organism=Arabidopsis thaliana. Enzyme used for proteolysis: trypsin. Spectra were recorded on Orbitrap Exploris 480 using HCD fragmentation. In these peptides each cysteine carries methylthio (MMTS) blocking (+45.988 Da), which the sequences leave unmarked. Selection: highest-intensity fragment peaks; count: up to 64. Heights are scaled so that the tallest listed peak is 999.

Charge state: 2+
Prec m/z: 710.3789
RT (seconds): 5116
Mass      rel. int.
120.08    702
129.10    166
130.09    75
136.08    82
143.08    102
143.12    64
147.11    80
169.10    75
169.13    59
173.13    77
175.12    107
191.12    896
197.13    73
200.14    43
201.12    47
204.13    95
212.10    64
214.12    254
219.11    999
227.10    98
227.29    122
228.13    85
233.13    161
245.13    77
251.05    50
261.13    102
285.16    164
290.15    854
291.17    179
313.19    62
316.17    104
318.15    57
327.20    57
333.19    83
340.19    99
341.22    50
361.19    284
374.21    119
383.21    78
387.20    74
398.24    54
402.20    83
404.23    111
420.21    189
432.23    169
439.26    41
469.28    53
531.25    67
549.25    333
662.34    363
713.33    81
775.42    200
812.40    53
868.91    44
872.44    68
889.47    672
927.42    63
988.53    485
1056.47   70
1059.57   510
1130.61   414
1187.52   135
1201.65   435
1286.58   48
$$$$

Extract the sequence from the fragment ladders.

The precursor ion at m/z 710.3789 carries charge 2+, so its neutral mass is 1418.743 Da.

y ladder (C-terminus first), start = water + proton (19.018):
y1 147.11: +128.09 = K
y2 204.13: +57.02 = G
y3 291.17: +87.04 = S
y4 420.21: +129.04 = E
y5 549.25: +129.04 = E
y6 662.34: +113.09 = L/I
y7 775.42: +113.08 = L/I
y8 889.47: +114.05 = N
y9 988.53: +99.06 = V
y10 1059.57: +71.04 = A
y11 1130.61: +71.04 = A
y12 1201.65: +71.04 = A
Between the last y ion and the whole peptide (MH+): 218.10 = a gap (could be A + F, in either order)

Reading the b ions from the N-terminus, with a proton (1.007) as the start:
b2 219.11: +218.10 = a gap (could be A + F, in either order)
b3 290.15: +71.04 = A
b4 361.19: +71.04 = A
b5 432.23: +71.04 = A

So far the sequence reads [gap 218.10]AAAVNLLEESGK, with masses in place of the unread parts. L stands for leucine or isoleucine, which have the same mass.

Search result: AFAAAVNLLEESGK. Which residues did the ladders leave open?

AF weighs 218.106, for the gap of 218.10.
Calculated mass 1418.741 Da; observed 1418.743 Da.

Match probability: 0.99
Labelled peaks: 147.11 = y1 +K | 204.13 = y2 +G | 291.17 = y3 +S | 420.21 = y4 +E | 549.25 = y5 +E | 662.34 = y6 +L | 775.42 = y7 +L | 889.47 = y8 +N | 988.53 = y9 +V | 1059.57 = y10 +A | 1130.61 = y11 +A | 1201.65 = y12 +A | 219.11 = b2 +AF | 290.15 = b3 +A | 361.19 = b4 +A | 432.23 = b5 +A | 129.10 = y1-H2O | 130.09 = y1-NH3 | 402.20 = y4-H2O | 531.25 = y5-H2O | 872.44 = y8-NH3 | 191.12 = a2 | 333.19 = a4 | 404.23 = a5 | 143.08 = internal AA | 200.14 = internal NL-CO | 214.12 = internal VN | 228.13 = internal NL | 285.16 = internal AVN | 313.19 = internal AAAV | 327.20 = internal VNL | 341.22 = internal NLL | 398.24 = internal AVNL | 120.08 = immonium F